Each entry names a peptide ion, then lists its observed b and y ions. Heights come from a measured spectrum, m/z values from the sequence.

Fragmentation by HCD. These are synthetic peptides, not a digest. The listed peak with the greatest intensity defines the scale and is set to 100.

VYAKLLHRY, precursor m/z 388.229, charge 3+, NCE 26
(182.081 1) [y1]; (238.124 1) [y3++]; (263.139 4) [b2]; (294.666 1) [y4++]; (338.182 3) [y2];
(351.208 2) [y5++]; (415.256 20) [y6++]; (450.774 66) [y7++]; (475.241 15) [y3]; (532.306 100) [y8++];
(575.355 1) [b5]; (588.325 22) [y4]; (701.409 31) [y5]; (829.504 6) [y6]; (900.541 2) [y7]

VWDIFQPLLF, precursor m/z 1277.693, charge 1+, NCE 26
(286.155 16) [b2]; (401.182 56) [b3]; (489.307 100) [y4]; (514.266 43) [b4]; (617.366 25) [y5];
(661.334 36) [b5]; (789.393 92) [b6]; (886.446 20) [b7]; (999.530 37) [b8]; (1112.614 47) [b9]

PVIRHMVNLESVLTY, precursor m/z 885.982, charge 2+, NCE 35
(182.081 34) [y1]; (197.128 15) [b2]; (283.129 28) [y2]; (417.244 12) [b7++]; (466.314 11) [b4];
(474.266 100) [b8++]; (530.808 53) [b9++]; (595.329 55) [b10++]; (603.373 9) [b5]; (638.845 85) [b11++];
(688.379 9) [b12++]; (711.356 9) [y6]; (734.413 16) [b6]; (833.481 27) [b7]; (947.524 19) [b8];
(1189.651 11) [b10]; (1276.683 14) [b11]; (1375.751 9) [b12]

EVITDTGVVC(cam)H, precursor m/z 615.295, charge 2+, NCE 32
(156.077 60) [y1]; (229.118 91) [b2]; (316.107 99) [y2]; (342.202 12) [b3]; (415.176 54) [y3];
(501.240 4) [y9++]; (514.244 9) [y4]; (571.266 40) [y5]; (672.313 52) [y6]; (787.340 61) [y7];
(888.388 100) [y8]; (1001.472 48) [y9]

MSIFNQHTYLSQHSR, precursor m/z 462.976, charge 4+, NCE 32
(175.119 65) [y1]; (200.109 8) [y3++]; (219.080 20) [b2]; (243.133 6) [y6+++]; (262.151 24) [y2];
(264.138 2) [y4++]; (307.654 8) [y5++]; (364.196 4) [y6++]; (376.856 2) [y9+++]; (399.210 37) [y3];
(419.543 2) [y10+++]; (445.728 3) [y7++]; (457.557 9) [y11+++]; (496.251 10) [y8++]; (506.580 29) [y12+++];
(527.268 21) [y4]; (544.274 6) [y13+++]; (564.781 40) [y9++]; (573.285 3) [y14+++]; (614.300 64) [y5];
(628.810 10) [y10++]; (685.832 37) [y11++]; (727.385 30) [y6]; (759.366 100) [y12++]; (890.448 32) [y7];
(991.496 42) [y8]; (1128.554 16) [y9]; (1256.613 3) [y10]